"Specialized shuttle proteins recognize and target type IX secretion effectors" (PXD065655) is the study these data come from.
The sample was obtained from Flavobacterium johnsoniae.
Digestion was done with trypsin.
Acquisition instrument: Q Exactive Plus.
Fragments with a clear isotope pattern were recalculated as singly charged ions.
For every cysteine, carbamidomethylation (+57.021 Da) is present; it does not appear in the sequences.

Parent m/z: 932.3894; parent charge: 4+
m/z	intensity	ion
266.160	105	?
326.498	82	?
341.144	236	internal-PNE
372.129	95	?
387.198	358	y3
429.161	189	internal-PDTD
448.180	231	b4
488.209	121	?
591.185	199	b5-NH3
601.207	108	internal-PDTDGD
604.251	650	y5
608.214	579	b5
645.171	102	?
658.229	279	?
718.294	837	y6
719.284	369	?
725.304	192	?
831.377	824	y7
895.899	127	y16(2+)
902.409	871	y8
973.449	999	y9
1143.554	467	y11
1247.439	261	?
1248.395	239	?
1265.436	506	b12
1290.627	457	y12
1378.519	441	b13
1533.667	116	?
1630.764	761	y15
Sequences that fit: {"QFN[+0.9840]GCPDTDGDGIVDASDACPNEFGLAALNGCPDR": 0.65, "Q[+0.9840]FNGCPDTDGDGIVDASDACPNEFGLAALNGCPDR": 0.25}